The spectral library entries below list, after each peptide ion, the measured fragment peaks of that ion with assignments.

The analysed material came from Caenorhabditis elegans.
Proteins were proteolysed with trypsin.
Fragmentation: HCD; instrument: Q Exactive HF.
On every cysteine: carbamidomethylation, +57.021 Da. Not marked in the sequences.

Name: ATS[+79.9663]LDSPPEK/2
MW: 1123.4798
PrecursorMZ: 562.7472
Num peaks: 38
84.045 10 E-H2O immonium
84.081 32 K-NH3 immonium
86.097 27 L/I immonium
97.028 10
97.981 15
100.076 15
102.055 10 E immonium
110.071 9
112.051 100
112.087 11
129.102 51 y1-H2O+
130.086 9 y1-NH3+
136.062 69
145.097 40 a2+
147.113 15 y1+
152.057 40
155.118 30
169.134 9
173.092 28 b2+
175.119 28
183.113 7
224.103 27
228.989 13
242.113 8 b3-H3PO4+
298.141 27
330.059 8
373.208 14 y3+
427.721 10 y8-H3PO4++
428.215 9
456.227 25
469.231 24
470.262 68 y4+
513.279 97
522.284 11
557.295 48 y5+
672.319 67 y6+
785.411 9 y7+
854.426 14 y8-H3PO4+
Estimated probability: 98%

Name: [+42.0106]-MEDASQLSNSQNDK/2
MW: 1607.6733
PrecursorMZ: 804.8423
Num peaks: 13
146.064 17 a1+
174.058 60 b1+
228.527 26
245.077 74 internal ED
316.114 19 internal EDA
376.185 16 y3+
418.127 77 b3+
489.165 30 b4+
560.291 19
591.275 31 y5+
792.351 100 y7+
905.430 27 y8+
1120.517 33 y10+
Estimated probability: 99%

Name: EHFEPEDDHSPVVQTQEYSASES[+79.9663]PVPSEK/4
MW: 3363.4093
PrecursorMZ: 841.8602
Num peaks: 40
249.098 14 b2-H2O+
258.108 5 internal QE
267.109 21 b2+
276.157 4 y2+
296.125 5 internal PSE-H2O
314.135 4 internal PSE
359.155 7 internal TQE
363.189 11 y3+
396.167 6 b3-H2O+
414.177 12 b3+
442.228 9 y4-H2O+
460.240 100 y4+
525.209 9 b4-H2O+
543.220 17 b4+
583.258 4 b15+++
656.362 19 y6+
701.291 10 b12-H2O++
710.293 18 b12++
725.386 6 y7-H3PO4+
750.826 6 b13-H2O++
759.829 21 b13++
814.851 6 b14-H2O++
823.362 7 y7+
823.858 16 b14++
854.423 5 y8-H3PO4+
865.377 7 b15-H2O++
874.385 7 b15++
938.411 6 b16++
941.459 9 y9-H3PO4+
993.934 6 b17-H2O++
1002.932 14 b17++
1012.495 6 y10-H3PO4+
1039.434 16 y9+
1099.531 9 y11-H3PO4+
1110.469 13 y10+
1197.504 13 y11+
1223.459 6 b10+
1262.591 5 y12-H3PO4+
1360.569 7 y12+
1518.656 5 b13+
Estimated probability: 99%

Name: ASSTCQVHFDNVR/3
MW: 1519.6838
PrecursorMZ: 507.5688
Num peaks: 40
110.071 34 H immonium
113.071 28
116.071 14
120.081 37 F immonium
129.066 11
129.102 14
131.082 77 a2+
133.043 31 C(cam) immonium
136.076 10
141.066 14 b2-H2O+
143.082 13
147.076 11
159.077 52 b2+
161.092 13 internal ST-CO
171.076 9 internal ST-H2O
175.119 29 y1+
178.065 11
189.087 12 internal ST
228.097 12 b3-H2O+
240.098 11
289.097 35 internal CQ
331.107 9
388.230 40 y3+
390.142 9 internal TCQ
394.196 29 y6++
498.754 12 y8-H2O++
499.248 15 y8-NH3++
503.257 33 y4+
587.776 33 y9++
618.320 12
638.297 29 y10++
650.326 58 y5+
664.300 9
681.816 27 y11++
725.328 10 y12++
725.831 11 y12++ M+1
787.385 100 y6+
886.455 44 y7+
997.482 9 y8-NH3+
1014.519 15 y8+
Estimated probability: 99%

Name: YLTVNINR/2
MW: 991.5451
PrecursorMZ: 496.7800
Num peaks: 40
70.065 19
72.081 31 V immonium
74.060 5 T immonium
84.045 11
84.081 29
86.097 80 L/I immonium
87.055 4 N immonium
102.055 6
110.072 13
120.081 23
129.102 24
130.065 5
136.076 100 Y immonium
136.086 5
147.113 5
155.082 5
156.077 4
157.061 4
173.129 17 internal TV-CO
175.119 14 y1+
187.145 10 internal LT-CO
201.124 6 internal TV
203.067 3
215.139 12 internal LT
219.150 5
246.124 12
249.160 57 a2+
277.156 15 b2+
378.204 5 b3+
406.244 4 y7-H2O++
516.292 21 y4+
524.283 11
525.274 4
580.782 3
610.293 3
615.359 19 y5+
716.407 66 y6+
718.375 4
749.379 4
829.488 6 y7+
Estimated probability: 99%